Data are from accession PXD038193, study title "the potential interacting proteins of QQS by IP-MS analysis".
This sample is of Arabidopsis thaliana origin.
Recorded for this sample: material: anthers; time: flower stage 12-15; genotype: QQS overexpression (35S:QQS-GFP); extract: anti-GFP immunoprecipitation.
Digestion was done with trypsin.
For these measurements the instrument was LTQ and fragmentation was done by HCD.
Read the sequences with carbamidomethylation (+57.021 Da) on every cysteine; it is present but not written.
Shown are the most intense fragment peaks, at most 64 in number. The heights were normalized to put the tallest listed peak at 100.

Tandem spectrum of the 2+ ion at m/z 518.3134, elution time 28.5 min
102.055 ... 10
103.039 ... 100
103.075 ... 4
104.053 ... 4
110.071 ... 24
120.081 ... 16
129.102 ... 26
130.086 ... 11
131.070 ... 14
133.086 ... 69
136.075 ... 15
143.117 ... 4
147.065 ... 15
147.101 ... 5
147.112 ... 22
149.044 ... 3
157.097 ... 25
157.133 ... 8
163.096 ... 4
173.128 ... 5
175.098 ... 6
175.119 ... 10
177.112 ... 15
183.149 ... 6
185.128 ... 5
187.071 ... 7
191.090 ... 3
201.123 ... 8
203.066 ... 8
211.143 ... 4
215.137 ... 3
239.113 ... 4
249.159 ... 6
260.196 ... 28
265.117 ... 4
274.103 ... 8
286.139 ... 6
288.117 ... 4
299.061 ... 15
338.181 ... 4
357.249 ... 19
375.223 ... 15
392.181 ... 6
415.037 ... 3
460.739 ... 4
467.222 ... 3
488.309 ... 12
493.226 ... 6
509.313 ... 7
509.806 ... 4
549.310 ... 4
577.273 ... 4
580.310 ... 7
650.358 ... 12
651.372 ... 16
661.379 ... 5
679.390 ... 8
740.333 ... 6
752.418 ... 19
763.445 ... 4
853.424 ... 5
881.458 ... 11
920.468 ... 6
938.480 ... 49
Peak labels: 110.071 [imm(H)]; 129.102 [y1-H2O]; 130.086 [y1-NH3]; 147.112 [y1]; 239.113 [b2]; 260.196 [y2]; 357.249 [y3]; 467.222 [b4]; 509.313 [prec-H2O 2+]; 509.806 [prec-NH3 2+]; 580.310 [b5]; 661.379 [b6-H2O]; 679.390 [b6]
Suggested sequence: HTDLIVPLK (0.99)
PTMs: none
Calculated monoisotopic mass: 1034.6124 Da
Mass error: -0.2 ppm
Explained intensity: 22%
Bond coverage: 6 of 8
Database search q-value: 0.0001
Probably co-isolated: VGETYLDLK/2 at m/z 519.28, with 157.097 [b2]; 286.139 [b3]; 375.223 [y3]; 488.309 [y4]; 651.372 [y5]; 752.418 [y6]; 881.458 [y7]; 938.480 [y8]